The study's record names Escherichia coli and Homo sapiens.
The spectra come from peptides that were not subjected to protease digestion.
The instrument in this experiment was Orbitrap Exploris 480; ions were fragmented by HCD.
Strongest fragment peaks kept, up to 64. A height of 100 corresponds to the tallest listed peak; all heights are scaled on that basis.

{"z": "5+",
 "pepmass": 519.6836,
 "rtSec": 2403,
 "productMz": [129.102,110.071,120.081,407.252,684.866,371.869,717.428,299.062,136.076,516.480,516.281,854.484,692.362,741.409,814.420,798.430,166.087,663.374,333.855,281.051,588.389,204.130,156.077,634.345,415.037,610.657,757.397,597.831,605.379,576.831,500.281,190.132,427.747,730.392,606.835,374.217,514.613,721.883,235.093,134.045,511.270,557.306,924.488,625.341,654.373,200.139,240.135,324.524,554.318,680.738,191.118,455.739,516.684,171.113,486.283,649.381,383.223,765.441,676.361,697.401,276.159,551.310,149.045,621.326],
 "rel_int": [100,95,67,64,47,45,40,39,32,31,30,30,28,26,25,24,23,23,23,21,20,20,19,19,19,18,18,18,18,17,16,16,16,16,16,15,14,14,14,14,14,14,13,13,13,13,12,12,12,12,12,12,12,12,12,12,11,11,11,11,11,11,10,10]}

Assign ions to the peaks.
imm(H)	110.071
LG internal	171.113
b(3) 2+	204.130
b(9) 3+	333.855
b(10) 3+	371.869
b(7)-H2O 2+	374.217
b(7) 2+	383.223
b(3)	407.252
y(7) 2+	427.747
b(9) 2+	500.281
precursor-NH3 5+	516.281
precursor-NH3 5+ iso1	516.480
precursor-NH3 5+ iso2	516.684
b(10) 2+	557.306
y(10) 2+	576.831
y(5)	588.389
y(16) 3+	610.657
y(11)-H2O 2+	625.341
y(11) 2+	634.345
y(12)-NH3 2+	676.361
y(12) 2+	684.866
y(19) 3+	692.362
y(6)	717.428
b(13) 2+	721.883
y(13) 2+	741.409
b(14) 2+	757.397
b(7)	765.441
y(14) 2+	798.430
b(15) 2+	814.420
y(7)	854.484

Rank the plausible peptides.
RLHLGSTPHNLTDANIHELARKT - 0.99